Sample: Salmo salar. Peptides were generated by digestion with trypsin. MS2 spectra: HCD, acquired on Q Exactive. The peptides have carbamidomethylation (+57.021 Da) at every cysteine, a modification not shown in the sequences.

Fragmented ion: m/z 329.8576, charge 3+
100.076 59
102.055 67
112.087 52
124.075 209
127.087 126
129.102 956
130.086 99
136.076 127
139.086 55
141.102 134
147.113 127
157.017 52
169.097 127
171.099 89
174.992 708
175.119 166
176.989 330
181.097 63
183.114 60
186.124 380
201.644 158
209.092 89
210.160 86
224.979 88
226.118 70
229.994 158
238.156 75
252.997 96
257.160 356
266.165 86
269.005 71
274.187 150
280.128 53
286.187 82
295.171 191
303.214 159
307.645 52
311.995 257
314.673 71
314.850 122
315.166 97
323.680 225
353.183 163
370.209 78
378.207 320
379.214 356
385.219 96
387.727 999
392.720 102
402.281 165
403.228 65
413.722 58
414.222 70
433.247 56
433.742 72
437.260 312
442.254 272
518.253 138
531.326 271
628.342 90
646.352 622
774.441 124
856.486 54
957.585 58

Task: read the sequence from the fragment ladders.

Precursor neutral mass is 986.551 Da (m/z 329.8576, charge state 3+).

Series: y; read from: C-terminus; start: water plus a proton (19.018):
y1 147.113: +128.095 = K
y2 303.214: +156.101 = R
y3 402.281: +99.067 = V
y4 531.326: +129.045 = E
y5 646.352: +115.026 = D
y6 774.441: +128.089 = K
Interval from the last y ion to the full peptide (MH+): 213.12 = perhaps G + R, or N + V (order unknown)

From these steps alone: [213.12]KDEVRK.

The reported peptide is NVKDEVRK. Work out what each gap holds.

- NV: calculated 213.111, observed 213.12
The peptide's calculated mass is 986.551 Da.

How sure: 99%
Labelled peaks: {"imm. E": 102.06, "imm. R-17": 112.09, "y1-18": 129.10, "y1-17": 130.09, "y1": 147.11, "a2": 186.12, "y3^2": 201.64, "y4-18^2": 257.16, "y4^2": 266.17, "y2-17": 286.19, "y2": 303.21, "y5-18^2": 314.67, "y5-17^2": 315.17, "y5^2": 323.68, "y6-17^2": 379.21, "int. EVR": 385.22, "y6^2": 387.73, "y3": 402.28, "y7^2": 437.26, "y4": 531.33, "y5-18": 628.34, "y5": 646.35, "y6": 774.44, "y7-17": 856.49}